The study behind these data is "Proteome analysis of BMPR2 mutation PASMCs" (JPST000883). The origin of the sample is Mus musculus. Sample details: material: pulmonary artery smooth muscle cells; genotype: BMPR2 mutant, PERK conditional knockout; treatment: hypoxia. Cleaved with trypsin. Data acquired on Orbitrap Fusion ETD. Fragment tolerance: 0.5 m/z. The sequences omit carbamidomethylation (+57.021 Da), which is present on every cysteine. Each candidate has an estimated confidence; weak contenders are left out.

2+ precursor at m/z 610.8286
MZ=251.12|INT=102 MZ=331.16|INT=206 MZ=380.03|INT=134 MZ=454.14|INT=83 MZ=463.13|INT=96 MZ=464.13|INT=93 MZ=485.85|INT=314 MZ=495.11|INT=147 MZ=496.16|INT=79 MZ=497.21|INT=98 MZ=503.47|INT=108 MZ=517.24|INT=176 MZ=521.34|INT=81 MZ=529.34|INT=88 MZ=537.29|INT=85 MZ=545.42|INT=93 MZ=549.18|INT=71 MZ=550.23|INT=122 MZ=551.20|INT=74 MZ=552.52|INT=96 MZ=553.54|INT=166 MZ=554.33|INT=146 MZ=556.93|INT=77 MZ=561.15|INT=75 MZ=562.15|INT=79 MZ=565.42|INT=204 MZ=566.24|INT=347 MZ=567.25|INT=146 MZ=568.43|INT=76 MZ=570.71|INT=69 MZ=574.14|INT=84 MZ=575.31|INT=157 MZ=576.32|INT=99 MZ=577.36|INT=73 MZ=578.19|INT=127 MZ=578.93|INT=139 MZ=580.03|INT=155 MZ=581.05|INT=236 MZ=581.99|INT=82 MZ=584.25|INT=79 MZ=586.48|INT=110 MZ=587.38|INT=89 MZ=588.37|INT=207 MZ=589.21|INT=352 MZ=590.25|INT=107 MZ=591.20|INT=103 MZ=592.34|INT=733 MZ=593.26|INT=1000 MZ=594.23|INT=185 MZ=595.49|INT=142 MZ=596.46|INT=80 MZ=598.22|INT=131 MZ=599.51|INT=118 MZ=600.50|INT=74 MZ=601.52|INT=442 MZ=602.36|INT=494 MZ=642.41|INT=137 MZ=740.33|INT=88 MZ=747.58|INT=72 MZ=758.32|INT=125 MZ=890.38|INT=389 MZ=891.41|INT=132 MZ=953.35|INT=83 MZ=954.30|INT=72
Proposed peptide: IHPDGRVDGVR
Confidence: very high
Molecular formula: C51H85N19O16
Calculated mass: 1219.6422 Da
Precursor mass error: +0.4 ppm
Intensity explained: 18%
Cleavages seen: 4 of 10
From protein: Fibroblast growth factor 2 (Fgf2, P15655)
Organism: Mus musculus
Measured neutral mass: 1219.643 Da
Fragment annotation: 251.12: b2; 331.16: y3; 463.13: b4; 485.85: y9²⁺; 545.42: y5; 601.52: precursor-H2O²⁺; 758.32: y7 or b7-NH3; 890.38: b8; 891.41: b8 iso1